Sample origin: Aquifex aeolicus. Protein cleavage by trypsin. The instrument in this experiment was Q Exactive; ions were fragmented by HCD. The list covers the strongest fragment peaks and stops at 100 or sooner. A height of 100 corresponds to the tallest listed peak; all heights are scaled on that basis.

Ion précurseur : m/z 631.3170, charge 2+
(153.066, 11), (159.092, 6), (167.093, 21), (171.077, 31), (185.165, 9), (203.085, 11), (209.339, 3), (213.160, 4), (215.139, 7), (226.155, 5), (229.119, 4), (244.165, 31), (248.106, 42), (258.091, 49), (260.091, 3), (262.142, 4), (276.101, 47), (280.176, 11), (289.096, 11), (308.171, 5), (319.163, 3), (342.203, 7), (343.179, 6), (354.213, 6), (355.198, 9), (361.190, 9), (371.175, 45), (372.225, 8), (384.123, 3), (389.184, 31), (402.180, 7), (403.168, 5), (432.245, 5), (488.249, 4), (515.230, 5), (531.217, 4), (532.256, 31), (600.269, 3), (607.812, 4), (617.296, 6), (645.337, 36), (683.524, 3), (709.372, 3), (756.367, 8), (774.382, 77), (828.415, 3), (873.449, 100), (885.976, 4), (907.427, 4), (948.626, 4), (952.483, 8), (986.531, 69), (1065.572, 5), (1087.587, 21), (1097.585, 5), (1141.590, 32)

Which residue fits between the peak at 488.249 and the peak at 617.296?
Spacing 129.047 -> glutamate (E), residue mass 129.043.

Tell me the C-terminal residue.
K, lysine.

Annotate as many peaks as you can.
mz,ion
244.165,y2 +PK
372.225,y3 +Q
532.256,y4 +C(cam)
645.337,y5 +I
774.382,y6 +E
873.449,y7 +V
986.531,y8 +I
1087.587,y9 +T
276.101,b2 +C(pam)T
389.184,b3 +I
488.249,b4 +V
617.296,b5 +E
226.155,y2-H2O
354.213,y3-H2O
355.198,y3-NH3
515.230,y4-NH3
756.367,y6-H2O
258.091,b2-H2O
371.175,b3-H2O
248.106,a2
361.190,a3
185.165,internal IV-CO
213.160,internal IV
215.139,internal TI
229.119,internal VE
289.096,internal C(cam)Q
342.203,internal IVE
402.180,internal IC(cam)Q

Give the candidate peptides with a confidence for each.
#1 C(pam)TIVEIC(cam)QPK - 0.90